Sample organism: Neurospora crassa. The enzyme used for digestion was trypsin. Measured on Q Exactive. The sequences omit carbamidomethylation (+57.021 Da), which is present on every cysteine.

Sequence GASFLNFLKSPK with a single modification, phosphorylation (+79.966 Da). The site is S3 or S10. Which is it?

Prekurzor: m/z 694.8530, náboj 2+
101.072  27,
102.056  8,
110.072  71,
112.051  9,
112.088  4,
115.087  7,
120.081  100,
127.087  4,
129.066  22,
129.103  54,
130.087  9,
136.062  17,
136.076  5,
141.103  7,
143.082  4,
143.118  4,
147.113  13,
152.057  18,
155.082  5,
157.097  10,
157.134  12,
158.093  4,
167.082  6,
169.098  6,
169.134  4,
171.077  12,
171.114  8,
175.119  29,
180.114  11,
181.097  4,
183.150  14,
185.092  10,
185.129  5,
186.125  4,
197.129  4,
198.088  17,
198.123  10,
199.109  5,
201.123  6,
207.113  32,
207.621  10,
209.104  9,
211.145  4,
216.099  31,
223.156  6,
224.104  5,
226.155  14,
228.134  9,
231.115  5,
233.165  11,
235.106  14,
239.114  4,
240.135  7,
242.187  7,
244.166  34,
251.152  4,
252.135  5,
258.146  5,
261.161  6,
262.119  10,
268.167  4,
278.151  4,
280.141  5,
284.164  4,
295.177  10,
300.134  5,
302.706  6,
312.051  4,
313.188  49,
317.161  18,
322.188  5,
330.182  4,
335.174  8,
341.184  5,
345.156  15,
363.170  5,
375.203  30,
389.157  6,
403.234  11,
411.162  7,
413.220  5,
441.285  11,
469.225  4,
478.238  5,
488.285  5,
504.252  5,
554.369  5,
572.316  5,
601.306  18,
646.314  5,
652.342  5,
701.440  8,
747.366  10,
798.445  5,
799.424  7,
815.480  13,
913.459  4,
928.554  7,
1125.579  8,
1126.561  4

Evidence: b3 at 216.099, y3 at 411.162 and y6 at 799.424. Fits S10. Does not fit S3. It is on S10, making the peptide GASFLNFLKS(ph)PK.

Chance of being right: 99%
Assignments:
  147.113 y1 +K
  244.166 y2 +P
  411.162 y3 +S(ph)
  652.342 y5 +LK
  799.424 y6 +F
  913.459 y7 +N
  129.066 b2 +GA
  216.099 b3 +S
  363.170 b4 +F
  129.103 y1-H2O
  130.087 y1-NH3
  226.155 y2-H2O
  313.188 y3-H3PO4
  441.285 y4-H3PO4
  554.369 y5-H3PO4
  701.440 y6-H3PO4
  815.480 y7-H3PO4
  928.554 y8-H3PO4
  198.088 b3-H2O
  345.156 b4-H2O
  101.072 a2
  335.174 a4
  375.203 internal FLN
  488.285 internal LNFL
  120.081 imm F